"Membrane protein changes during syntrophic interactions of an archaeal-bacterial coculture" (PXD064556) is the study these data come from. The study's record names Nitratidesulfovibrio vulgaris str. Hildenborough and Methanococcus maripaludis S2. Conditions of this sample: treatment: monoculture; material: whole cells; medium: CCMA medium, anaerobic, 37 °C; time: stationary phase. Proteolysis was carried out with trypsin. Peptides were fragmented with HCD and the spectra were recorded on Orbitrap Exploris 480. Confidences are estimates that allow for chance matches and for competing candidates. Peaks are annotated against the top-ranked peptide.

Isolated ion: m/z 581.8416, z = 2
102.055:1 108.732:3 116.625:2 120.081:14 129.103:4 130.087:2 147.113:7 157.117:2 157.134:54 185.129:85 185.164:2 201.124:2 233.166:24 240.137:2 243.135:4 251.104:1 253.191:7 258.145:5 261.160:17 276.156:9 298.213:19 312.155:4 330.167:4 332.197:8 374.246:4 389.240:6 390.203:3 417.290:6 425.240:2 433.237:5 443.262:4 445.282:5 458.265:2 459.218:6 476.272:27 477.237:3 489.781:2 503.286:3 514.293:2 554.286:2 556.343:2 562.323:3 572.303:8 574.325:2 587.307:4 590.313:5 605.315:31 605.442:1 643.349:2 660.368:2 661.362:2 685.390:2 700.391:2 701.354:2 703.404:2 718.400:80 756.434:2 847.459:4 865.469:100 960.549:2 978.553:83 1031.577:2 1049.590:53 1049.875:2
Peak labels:
865.47  y7
185.13  b2
978.55  y8
718.40  y6
157.13  a2
1049.59  y9
605.32  y5
476.27  y4
233.17  internal LF-CO
298.21  b3
261.16  internal LF
120.08  imm. F
276.16  y2
332.20  internal ALF
147.11  y1
389.24  y3
417.29  a4
258.15  y2-H2O
433.24  y7(2+)
445.28  b4
312.16  internal LES-H2O
129.10  y1-H2O
330.17  internal LES
374.25  internal LFL
587.31  y5-H2O
847.46  y7-H2O
243.14  internal LE
390.20  internal FLE
477.24  internal FLES
503.29  internal LFLE
489.78  y8(2+)
130.09  y1-NH3
1031.58  y9-H2O
458.27  y4-H2O
700.39  y6-H2O
960.55  y8-H2O
756.43  b7-H2O
201.12  internal SL
102.06  imm. E
Top hit: IALFLESLEK, probability 0.99
PTMs: none
Formula: C55H91N11O16
Precursor mass error: +3.5 ppm
Share of listed intensity explained: 91%
Bonds covered: 9 of 9
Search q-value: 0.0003
From protein: Conserved hypothetical archaeal protein (MMP0312, Q6M0F9)
Protein positions: 137-146
Species: Methanococcus maripaludis
Neutral mass: 1161.669 Da
Stretches of unproven order: none